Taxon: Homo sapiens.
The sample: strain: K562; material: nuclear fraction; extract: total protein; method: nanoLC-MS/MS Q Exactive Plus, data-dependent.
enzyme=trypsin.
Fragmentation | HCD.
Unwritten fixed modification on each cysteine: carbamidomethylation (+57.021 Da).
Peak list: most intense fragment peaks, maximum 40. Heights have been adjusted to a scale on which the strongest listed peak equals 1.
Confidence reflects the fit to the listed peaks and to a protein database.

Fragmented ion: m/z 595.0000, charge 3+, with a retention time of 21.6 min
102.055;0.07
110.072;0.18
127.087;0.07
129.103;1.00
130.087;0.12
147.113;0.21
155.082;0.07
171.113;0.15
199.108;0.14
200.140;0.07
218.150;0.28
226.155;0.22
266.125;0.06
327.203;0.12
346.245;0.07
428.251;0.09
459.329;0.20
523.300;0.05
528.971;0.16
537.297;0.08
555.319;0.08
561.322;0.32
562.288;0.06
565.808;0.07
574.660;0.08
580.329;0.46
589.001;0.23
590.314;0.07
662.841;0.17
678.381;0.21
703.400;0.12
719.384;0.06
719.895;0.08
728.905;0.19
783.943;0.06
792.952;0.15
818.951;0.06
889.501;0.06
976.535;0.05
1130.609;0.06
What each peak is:
mz,ion
147.113,y1
218.150,y2
346.245,y3
459.329,y4
703.400,y6
889.501,y8
976.535,y9
537.297,y10++
1130.609,y11
565.808,y11++
678.381,y13++
728.905,y14++
792.952,y15++
528.971,y15+++
561.322,y16+++
199.108,b2
327.203,b3
428.251,b4
662.841,b13++
719.384,b14++
818.951,b16++
129.103,y1-H2O
130.087,y1-NH3
200.140,y2-H2O
719.895,y14-H2O++
783.943,y15-H2O++
171.113,a2
589.001,precursor-H2O+++
127.087,internal-GP-CO
155.082,internal-GP
226.155,internal-PK
102.055,immonium E
Putative IDs:
1. TPKTPKGPSSVEDIKAK (highly likely, 90%)
PTMs: none | Molecular formula: C78H135N21O26 | Cleavages seen: 13 of 16 | Order not fixed by the main ion series: P5-K6, S10-V11, E12-D13